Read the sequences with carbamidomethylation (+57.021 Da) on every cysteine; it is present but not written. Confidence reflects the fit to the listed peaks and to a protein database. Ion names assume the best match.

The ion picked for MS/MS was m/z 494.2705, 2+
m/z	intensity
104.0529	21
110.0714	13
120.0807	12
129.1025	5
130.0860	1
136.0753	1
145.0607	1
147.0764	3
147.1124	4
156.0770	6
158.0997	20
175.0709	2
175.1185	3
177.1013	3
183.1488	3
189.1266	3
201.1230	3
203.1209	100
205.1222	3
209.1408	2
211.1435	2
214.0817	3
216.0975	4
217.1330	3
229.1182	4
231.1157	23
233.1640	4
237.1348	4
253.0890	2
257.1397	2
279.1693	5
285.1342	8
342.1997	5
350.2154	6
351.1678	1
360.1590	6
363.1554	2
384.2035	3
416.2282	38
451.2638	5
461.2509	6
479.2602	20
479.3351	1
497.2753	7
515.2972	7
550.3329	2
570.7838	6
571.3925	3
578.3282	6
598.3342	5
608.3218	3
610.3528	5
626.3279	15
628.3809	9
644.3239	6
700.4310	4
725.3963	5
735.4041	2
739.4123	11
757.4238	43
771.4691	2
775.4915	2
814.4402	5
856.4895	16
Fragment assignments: 279.1693 = y2; 416.2282 = y3; 515.2972 = y4; 628.3809 = y5; 757.4238 = y6; 856.4895 = y7; 231.1157 = b2; 360.1590 = b3; 739.4123 = y6-H2O; 203.1209 = a2; 201.1230 = int. VE-CO; 209.1408 = int. VH-CO; 229.1182 = int. VE; 237.1348 = int. VH; 257.1397 = int. HF-CO; 285.1342 = int. HF; 342.1997 = int. VEL; 350.2154 = int. LVH; 384.2035 = int. VHF; 479.2602 = int. ELVH; 104.0529 = imm M; 110.0714 = imm H; 120.0807 = imm F
Potential peptides: {"MVELVHFL": "99%"}
Elemental formula: C47H74N10O11S
Matched intensity: 68%
Backbone bonds with an ion: 6 of 7
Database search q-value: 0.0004
Neutral mass: 986.526 Da
Termini: one end was not made by the enzyme

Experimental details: Experimental condition: run type: standard; material: synthetic tryptic peptide pool. Spectra from Orbitrap Fusion ETD, fragmentation method HCD. Sample: chemically synthesised peptides.